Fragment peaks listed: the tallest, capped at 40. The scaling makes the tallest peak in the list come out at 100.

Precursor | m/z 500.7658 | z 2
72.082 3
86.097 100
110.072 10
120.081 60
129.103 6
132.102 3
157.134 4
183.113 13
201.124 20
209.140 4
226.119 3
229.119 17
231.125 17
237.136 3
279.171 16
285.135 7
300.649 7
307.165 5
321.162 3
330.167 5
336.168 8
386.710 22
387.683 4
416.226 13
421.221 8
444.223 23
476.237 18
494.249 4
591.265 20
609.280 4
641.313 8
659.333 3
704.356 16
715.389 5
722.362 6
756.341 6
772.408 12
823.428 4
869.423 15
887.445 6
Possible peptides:
#1 LDGGNKHFL (99%)
PTMs: none | Theoretical neutral mass: 999.5138 Da | Precursor error: +3.3 ppm | Backbone bonds with an ion: 6 of 8 | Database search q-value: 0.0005 | From protein: Melanocyte protein PMEL (PMEL, P40967) | Location: 225-233 | Organism: Homo sapiens | Neutral mass: 999.517 Da
Ion assignments: immonium L/I 86.097, immonium H 110.072, immonium F 120.081, y1+ 132.102, a2+ 201.124, b2+ 229.119, y2+ 279.171, internal HF 285.135, y7++ 386.710, y3+ 416.226, y8++ 444.223, b7-H2O+ 704.356, y6+ 715.389, b7+ 722.362, y7+ 772.408, b8+ 869.423, y8+ 887.445

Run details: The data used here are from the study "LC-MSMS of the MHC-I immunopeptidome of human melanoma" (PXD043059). Sample source (organism): Homo sapiens. Experimental condition: extract: MHC class I immunoprecipitated peptides. No protease step here; the peptides were measured undigested. Measured on orbitrap.